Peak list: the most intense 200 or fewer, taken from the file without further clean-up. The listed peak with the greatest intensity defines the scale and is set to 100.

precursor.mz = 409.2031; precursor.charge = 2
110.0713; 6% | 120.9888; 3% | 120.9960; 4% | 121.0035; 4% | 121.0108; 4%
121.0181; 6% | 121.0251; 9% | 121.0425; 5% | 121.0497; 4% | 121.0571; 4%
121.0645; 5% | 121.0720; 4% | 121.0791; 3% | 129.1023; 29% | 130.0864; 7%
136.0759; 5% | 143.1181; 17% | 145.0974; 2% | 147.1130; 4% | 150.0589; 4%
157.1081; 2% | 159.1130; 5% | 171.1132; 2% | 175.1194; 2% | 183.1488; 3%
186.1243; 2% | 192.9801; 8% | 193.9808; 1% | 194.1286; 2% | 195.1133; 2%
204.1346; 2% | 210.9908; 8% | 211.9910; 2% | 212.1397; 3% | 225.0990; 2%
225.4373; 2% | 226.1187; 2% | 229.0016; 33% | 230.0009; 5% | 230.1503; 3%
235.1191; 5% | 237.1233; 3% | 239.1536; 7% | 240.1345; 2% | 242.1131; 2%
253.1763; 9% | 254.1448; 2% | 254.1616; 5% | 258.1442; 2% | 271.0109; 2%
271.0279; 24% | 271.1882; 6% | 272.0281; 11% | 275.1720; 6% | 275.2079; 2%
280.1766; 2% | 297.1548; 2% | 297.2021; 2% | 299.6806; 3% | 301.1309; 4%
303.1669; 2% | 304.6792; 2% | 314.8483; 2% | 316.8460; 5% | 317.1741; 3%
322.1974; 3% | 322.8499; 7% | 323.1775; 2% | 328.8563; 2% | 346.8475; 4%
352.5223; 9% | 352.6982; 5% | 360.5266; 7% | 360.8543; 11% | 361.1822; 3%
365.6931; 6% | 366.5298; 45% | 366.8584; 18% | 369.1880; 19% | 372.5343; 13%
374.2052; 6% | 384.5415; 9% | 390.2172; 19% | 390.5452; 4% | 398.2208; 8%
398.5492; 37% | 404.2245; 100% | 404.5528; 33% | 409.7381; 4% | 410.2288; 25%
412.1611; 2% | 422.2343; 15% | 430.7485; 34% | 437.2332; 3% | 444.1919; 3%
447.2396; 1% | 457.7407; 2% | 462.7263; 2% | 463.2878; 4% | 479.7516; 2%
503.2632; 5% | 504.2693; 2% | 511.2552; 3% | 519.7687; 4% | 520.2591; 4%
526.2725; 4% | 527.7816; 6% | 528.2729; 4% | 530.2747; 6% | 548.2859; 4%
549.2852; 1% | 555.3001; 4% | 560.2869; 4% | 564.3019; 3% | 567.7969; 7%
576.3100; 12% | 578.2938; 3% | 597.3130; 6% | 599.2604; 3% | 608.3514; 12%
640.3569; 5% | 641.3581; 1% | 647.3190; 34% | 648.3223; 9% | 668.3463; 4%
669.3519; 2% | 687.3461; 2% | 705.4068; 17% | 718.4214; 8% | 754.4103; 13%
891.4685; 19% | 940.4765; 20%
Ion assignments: y_1 = 150.0589 | b_4 = 398.2208 | b_5-18 = 437.2332 | b_6 = 526.2725 | b_7 = 597.3130 | a_8 = 640.3569 | a_8 M+1 = 641.3581 | b_8 = 668.3463 | b_8 M+1 = 669.3519
Best hit: RGPSGAAAM
Reliability: fairly confident
PTMs: none | Formula: C32H56N12O11S | Calculated monoisotopic mass: 816.3912 Da | Mass error: +0.5 ppm | Share of listed intensity explained: 4% | Source protein: Cytochrome c oxidase subunit 5B, mitochondrial (COX5B, P10606) | Position in protein: 20-28 | Organism: Homo sapiens | Precursor neutral mass: 816.392 Da | Order not shown by the fragments: R1-S4, G5-A6
Probable second peptide in the scan: AVSGPMAGK [z=2] - y_1 = 147.1130 | b_2 = 171.1132 | y_2 = 204.1346 | b_3 = 258.1442 | y_3 = 275.1720 | y_5 = 503.2632 | y_6 = 560.2869 | y_7 = 647.3190

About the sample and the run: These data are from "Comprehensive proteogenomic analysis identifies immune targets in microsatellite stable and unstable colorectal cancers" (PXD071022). The sample derives from Homo sapiens. Protease: none. The data come from Orbitrap Ascend.